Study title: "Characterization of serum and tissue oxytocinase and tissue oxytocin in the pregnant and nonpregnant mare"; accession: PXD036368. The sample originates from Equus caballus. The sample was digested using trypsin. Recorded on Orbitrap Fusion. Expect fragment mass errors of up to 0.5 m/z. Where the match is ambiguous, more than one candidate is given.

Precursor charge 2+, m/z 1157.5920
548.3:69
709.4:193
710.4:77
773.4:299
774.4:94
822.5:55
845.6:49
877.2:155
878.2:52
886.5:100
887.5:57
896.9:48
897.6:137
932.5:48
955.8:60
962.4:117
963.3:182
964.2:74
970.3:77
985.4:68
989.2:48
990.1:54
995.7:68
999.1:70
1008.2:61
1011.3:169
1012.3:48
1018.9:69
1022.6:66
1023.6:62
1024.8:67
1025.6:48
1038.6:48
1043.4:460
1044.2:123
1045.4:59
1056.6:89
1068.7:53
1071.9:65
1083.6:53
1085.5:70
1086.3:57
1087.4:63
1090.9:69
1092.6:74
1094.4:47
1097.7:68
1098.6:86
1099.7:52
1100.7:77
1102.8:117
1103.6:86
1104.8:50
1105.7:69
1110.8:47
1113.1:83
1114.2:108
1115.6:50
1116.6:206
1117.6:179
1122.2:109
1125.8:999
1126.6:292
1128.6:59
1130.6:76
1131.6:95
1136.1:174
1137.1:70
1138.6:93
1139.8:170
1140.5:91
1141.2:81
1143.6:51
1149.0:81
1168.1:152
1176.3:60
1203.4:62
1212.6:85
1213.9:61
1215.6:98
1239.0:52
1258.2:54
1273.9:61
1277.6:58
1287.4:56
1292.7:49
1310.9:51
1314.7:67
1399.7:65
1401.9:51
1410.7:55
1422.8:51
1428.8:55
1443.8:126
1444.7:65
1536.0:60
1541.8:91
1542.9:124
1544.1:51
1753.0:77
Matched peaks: 548.3 (y(4)), 773.4 (y(6)), 774.4 (y(6) isotope), 877.2 (y(15)++), 886.5 (y(7)), 887.5 (y(7) isotope), 1043.4 (y(18)++), 1102.8 (y(9)), 1103.6 (y(9) isotope), 1149.0 (precursor-H2O++), 1212.6 (b(11)), 1215.6 (y(10)), 1314.7 (y(11)), 1410.7 (b(13)-H2O), 1428.8 (b(13)), 1443.8 (y(12)), 1444.7 (y(12) isotope), 1541.8 (b(14)), 1542.9 (y(13)), 1544.1 (y(13) isotope), 1753.0 (y(15))
Putative IDs:
#1 NDGFQPLVEVLSEIPKPEM[Oxidation]R	almost certain, 99%
Chemical formula: C102H164N26O33S | Theoretical neutral mass: 2313.1675 Da | Precursor error: +0.8 ppm | Backbone bonds with an ion: 10 of 19 | Protein match: Carbonic anhydrase 4 (CA4, A0A3Q2I8M1) | Position in protein: 193-212 | Observed mass: 2313.169 Da | Order not fixed by the main ion series: N1-D2, G3-Q5, P6-L7, S12-E13, P15-K16, P17-R20